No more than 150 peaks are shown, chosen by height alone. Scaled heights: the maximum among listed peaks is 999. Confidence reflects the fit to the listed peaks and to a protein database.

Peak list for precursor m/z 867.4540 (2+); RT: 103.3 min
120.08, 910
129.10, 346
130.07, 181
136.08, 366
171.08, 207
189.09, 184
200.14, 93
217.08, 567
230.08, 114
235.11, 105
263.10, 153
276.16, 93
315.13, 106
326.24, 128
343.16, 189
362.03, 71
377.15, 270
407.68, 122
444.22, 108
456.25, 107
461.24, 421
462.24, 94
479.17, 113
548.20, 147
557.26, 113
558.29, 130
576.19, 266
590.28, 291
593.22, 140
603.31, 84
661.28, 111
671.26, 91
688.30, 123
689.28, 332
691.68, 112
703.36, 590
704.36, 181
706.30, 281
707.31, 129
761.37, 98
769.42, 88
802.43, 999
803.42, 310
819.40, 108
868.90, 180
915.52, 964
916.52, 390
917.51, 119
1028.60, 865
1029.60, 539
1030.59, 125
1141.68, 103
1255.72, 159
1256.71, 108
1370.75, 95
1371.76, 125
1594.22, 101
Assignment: TDFDNLLIVLENAEK (almost certain)
Elemental formula: C77H124N18O27 | Theoretical neutral mass: 1732.8883 Da | Mass error: +2.9 ppm | Matched intensity: 78% | Bonds covered: 11 of 14 | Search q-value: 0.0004 | Precursor neutral mass: 1732.893 Da | Stretches of unproven order: T1-D2, N12-A13, E14-K15
Fragment matches:
120.08,immonium F
129.10,y1-H2O+
189.09,a2+
217.08,b2+
230.08,internal-DN
235.11,internal-DF-CO
263.10,internal-DF
276.16,y2+
315.13,internal-ENA
326.24,internal-LIV
343.16,internal-DNL
377.15,internal-FDN
444.22,y4-NH3+
456.25,internal-DNLL
461.24,y4+
479.17,b4+
576.19,b5-NH3+
590.28,y5+
593.22,b5+
688.30,b6-H2O+
689.28,b6-NH3+
703.36,y6+
704.36,y6+ isotope
706.30,b6+
707.31,b6+ isotope
802.43,y7+
819.40,b7+
915.52,y8+
916.52,y8+ isotope
1028.60,y9+
1029.60,y9+ isotope
1141.68,y10+
1255.72,y11+
1256.71,y11+ isotope
1370.75,y12+

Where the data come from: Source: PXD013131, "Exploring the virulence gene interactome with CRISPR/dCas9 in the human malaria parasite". The sample under study is from Plasmodium falciparum 3D7. Recorded for this sample: strain: 3D7. The protease here was trypsin. The instrument in this experiment was Q Exactive HF-X; ions were fragmented by HCD.